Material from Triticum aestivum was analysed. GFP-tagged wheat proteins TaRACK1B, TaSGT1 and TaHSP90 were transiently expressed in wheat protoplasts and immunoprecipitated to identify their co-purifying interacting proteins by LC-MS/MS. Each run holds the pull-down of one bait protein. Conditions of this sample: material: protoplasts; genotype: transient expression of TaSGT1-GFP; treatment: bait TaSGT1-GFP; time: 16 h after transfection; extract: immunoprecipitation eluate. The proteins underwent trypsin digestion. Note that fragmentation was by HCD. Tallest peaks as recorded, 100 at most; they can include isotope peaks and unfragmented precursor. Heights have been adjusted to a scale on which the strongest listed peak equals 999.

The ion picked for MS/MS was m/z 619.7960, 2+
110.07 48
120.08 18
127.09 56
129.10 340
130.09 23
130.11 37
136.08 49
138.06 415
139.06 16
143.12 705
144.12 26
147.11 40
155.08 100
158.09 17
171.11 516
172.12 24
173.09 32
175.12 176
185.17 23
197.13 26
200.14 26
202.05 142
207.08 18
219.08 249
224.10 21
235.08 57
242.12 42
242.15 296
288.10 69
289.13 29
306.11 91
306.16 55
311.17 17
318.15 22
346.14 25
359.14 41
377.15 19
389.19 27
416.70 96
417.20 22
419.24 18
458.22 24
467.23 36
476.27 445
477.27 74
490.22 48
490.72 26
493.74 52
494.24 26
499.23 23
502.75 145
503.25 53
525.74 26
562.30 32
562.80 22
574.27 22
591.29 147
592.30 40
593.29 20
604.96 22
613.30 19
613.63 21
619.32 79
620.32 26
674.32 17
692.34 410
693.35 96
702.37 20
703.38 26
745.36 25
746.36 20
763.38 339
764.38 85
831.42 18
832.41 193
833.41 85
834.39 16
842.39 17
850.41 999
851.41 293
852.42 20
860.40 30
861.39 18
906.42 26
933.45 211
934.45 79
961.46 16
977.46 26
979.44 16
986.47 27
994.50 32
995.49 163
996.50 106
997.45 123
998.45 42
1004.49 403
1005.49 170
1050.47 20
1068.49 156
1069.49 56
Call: AVAM[Oxidation]SATDGLMR - very high, 99%
Modifications: oxidation on M4; Elemental formula: C49H87N15O18S2; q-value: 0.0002; Observed mass: 1237.577 Da; Order not shown by the fragments: A1-V2
Assignments:
- a2, 143.12
- a2+i, 144.12
- int(AT-H2O), 155.08
- y1-NH3, 158.09
- b2, 171.11
- b2+i, 172.12
- int(AT), 173.09
- y1, 175.12
- int(M[Oxidation]S-CO), 207.08
- int(AM[Oxidation]), 219.08
- int(M[Oxidation]S), 235.08
- b3, 242.15
- int(AM[Oxidation]S-H2O), 288.10
- y2-NH3, 289.13
- int(AM[Oxidation]S), 306.11
- y2, 306.16
- int(VAM[Oxidation]), 318.15
- int(AM[Oxidation]SA), 377.15
- b4, 389.19
- y8-H2O²⁺, 416.70
- y8-H2O²⁺+i, 417.20
- y3, 419.24
- y9-CH4SO²⁺, 467.23
- y4, 476.27
- y4+i, 477.27
- y9-H2O²⁺, 490.22
- y9-NH3²⁺, 490.72
- y9²⁺, 499.23
- y10-H2O²⁺, 525.74
- y5-NH3, 574.27
- y5, 591.29
- y5+i, 592.30
- y6-H2O, 674.32
- y6, 692.34
- y6+i, 693.35
- y7, 763.38
- y7+i, 764.38
- y8-H2O, 832.41
- y8-H2O+i, 833.41
- y8, 850.41
- y8+i, 851.41
- y8+2i, 852.42
- y9-CH4SO, 933.45
- y9-CH4SO+i, 934.45
- y9-H2O, 979.44
- y9, 997.45
- y9+i, 998.45
- y10-CH4SO, 1004.49
- y10-CH4SO+i, 1005.49
- y10-H2O, 1050.47
- y10, 1068.49
- y10+i, 1069.49